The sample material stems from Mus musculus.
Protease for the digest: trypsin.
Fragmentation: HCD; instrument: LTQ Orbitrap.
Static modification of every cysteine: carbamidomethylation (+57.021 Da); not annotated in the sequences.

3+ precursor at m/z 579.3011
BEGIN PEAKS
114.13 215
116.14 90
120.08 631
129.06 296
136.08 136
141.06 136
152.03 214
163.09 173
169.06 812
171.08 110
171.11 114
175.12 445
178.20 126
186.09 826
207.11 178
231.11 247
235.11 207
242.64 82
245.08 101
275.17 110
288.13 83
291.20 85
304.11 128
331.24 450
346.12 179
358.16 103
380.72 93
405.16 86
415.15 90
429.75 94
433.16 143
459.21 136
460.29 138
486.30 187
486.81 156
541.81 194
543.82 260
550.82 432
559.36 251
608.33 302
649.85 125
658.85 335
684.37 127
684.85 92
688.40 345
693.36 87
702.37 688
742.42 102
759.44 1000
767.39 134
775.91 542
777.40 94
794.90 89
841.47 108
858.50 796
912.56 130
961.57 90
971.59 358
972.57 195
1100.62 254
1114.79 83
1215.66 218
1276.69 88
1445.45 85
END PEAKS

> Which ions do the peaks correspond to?
* 175.12 = y1+ +R
* 331.24 = y2+ +K(+28.03)
* 460.29 = y3+ +E
* 559.36 = y4+ +V
* 688.40 = y5+ +E
* 759.44 = y6+ +A
* 858.50 = y7+ +V
* 429.75 = y7++
* 971.59 = y8+ +L
* 486.30 = y8++
* 1100.62 = y9+ +E
* 550.82 = y9++
* 1215.66 = y10+ +D
* 608.33 = y10++
* 658.85 = y11++ +T
* 702.37 = y12++ +S
* 775.91 = y13++ +F
* 186.09 = b2+ +GQ
* 841.47 = y7-NH3+
* 541.81 = y9-H2O++
* 649.85 = y11-H2O++
* 693.36 = y12-H2O++
* 767.39 = y13-NH3++
* 169.06 = b2-NH3+
* 171.11 = internal-VA
* 207.11 = internal-FS-CO
* 235.11 = internal-FS
* 245.08 = internal-DE
* 304.11 = internal-STD
* 346.12 = internal-TDE
* 358.16 = internal-DEL
* 433.16 = internal-STDE
* 459.21 = internal-TDEL
* 120.08 = immonium F

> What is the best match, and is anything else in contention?
GQFSTDELVAEVEK(+28.03)R
Confidence: 90%

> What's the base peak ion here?
m/z 759.44: y6+, the last 6 residues (AEVEKR), charge 1+.